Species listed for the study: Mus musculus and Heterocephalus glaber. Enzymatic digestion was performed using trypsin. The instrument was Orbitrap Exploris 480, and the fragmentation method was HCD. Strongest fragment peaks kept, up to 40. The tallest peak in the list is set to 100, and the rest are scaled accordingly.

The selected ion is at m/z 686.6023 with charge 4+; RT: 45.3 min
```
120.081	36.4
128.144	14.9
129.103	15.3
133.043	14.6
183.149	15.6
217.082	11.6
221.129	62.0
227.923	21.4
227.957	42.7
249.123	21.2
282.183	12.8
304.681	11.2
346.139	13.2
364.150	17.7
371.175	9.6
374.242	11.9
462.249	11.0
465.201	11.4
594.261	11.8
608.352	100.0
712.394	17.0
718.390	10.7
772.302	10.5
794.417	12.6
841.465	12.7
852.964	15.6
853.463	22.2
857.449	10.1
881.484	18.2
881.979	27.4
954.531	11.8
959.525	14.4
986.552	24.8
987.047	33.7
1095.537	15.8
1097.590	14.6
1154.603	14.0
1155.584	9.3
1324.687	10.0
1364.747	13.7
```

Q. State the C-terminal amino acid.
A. Residue: lysine (K).

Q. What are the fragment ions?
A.
y5 608.352
a2 221.129
Imm-F 120.081
y19++ 13C 987.047
y17++ 13C 881.979
y19++ 986.552
y16++ 13C 853.463
b2 249.123
y17++ 881.484
b3 364.150
y13++ 712.394
y10 1095.537
y16++ 852.964
y1-H2O 129.103
Imm-C(cam) 133.043
b3-H2O 346.139
internal PAL 282.183
y7 794.417
y3 374.242
b5-H2O 594.261
internal DT 217.082
b4 465.201
y5++ 304.681
internal PHNL 462.249
b6 772.302
y12 1324.687
internal C[+57.0215]PL 371.175

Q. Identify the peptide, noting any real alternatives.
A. TFDTFC[+57.0215]PLGPALVTKDSVADPHNLK
P(correct): 0.99

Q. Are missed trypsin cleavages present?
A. 1, C-terminal to K15.